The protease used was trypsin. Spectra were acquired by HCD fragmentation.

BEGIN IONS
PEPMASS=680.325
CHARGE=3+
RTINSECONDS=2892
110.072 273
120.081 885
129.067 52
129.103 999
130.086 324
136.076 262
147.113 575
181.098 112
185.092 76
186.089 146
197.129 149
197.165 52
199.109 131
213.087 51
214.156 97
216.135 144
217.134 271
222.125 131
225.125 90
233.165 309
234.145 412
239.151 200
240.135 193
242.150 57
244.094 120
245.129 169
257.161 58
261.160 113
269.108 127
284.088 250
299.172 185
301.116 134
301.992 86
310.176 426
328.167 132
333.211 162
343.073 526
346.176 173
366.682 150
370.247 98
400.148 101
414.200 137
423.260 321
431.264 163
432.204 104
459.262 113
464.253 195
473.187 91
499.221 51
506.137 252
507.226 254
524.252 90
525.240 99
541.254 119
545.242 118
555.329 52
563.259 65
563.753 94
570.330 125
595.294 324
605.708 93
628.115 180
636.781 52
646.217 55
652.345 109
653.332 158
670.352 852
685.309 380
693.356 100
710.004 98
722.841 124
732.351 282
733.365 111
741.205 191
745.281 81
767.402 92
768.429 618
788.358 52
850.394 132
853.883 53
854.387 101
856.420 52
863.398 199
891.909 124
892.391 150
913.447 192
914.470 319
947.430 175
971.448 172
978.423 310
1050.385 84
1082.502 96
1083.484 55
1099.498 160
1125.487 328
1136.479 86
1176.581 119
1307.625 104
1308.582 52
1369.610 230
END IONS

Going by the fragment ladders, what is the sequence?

Precursor: m/z 680.325; charge: 3+; neutral mass: 2037.953 Da.

y series, C-terminal residue first, counted from water plus a proton (19.018):
y1 147.113: +128.095 = K
y2 234.145: +87.032 = S
y3 333.211: +99.066 = V
y4 464.253: +131.042 = M
y5 595.294: +131.041 = M
y6 732.351: +137.057 = H
y7 863.398: +131.047 = M
y8 978.423: +115.025 = D
y9 1125.487: +147.064 = F
y11 1369.610: +244.123 = tentatively F + P, or L/I + M, order unknown
Last y ion to whole peptide (MH+): 669.35 = a stretch that the mass alone does not identify

b ions: N-terminus first, starting mass one proton (1.007):
b2 257.161: +256.154 = tentatively K + Q, order unknown
b3 370.247: +113.086 = L/I
b5 555.329: +185.082 = tentatively A + N, or G + Q, order unknown
b6 670.352: +115.023 = D
b7 767.402: +97.050 = P
b8 914.470: +147.068 = F
b10 1176.581: +262.111 = tentatively D + F, order unknown
b11 1307.625: +131.044 = M

Together the steps give <256.154>L<185.082>DPFFDMHMMVSK, with each open stretch written as its mass. L stands for leucine or isoleucine, which have the same mass.

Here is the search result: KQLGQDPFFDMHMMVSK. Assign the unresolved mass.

KQ weighs 256.154, for the gap of 256.154.
GQ weighs 185.080, for the gap of 185.082.
Total: 2037.947 Da calculated, 2037.953 Da from the precursor.

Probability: 0.99
Matched peaks: 129.10 is y1-H2O | 120.08 is b2-H2O²⁺ | 670.35 is b6 | 147.11 is y1 | 234.15 is y2 | 685.31 is y11²⁺ | 1125.49 is y9 | 130.09 is y1-NH3 | 595.29 is y5 | 914.47 is b8 | 978.42 is y8 | 732.35 is y6 | 110.07 is imm H | 217.13 is PF-CO internal | 507.23 is DPFF internal | 1369.61 is y11 | 239.15 is b2-H2O | 863.40 is y7 | 464.25 is y4 | 240.14 is b2-NH3 | 299.17 is QLG internal | 947.43 is y16-NH3²⁺ | 245.13 is PF internal | 333.21 is y3 | 653.33 is b6-NH3 | 366.68 is y6²⁺ | 186.09 is GQ internal | 216.14 is y2-H2O | 414.20 is LGQD internal | 301.12 is GQD internal | 269.11 is MH internal | 891.91 is y15²⁺ | 722.84 is b12²⁺ | 244.09 is QD internal | 1176.58 is b10 | 652.35 is b6-H2O | 1307.63 is b11 | 432.20 is y7²⁺ | 854.39 is b14²⁺ isotope | 400.15 is MHM internal | 370.25 is b3 | 214.16 is QL-CO internal | 767.40 is b7 | 185.09 is DP-CO internal | 563.26 is y9²⁺ | 257.16 is b2 | 242.15 is QL internal | 853.88 is b14²⁺ | 788.36 is b13²⁺ | 555.33 is b5 | 636.78 is y10²⁺ | 213.09 is DP internal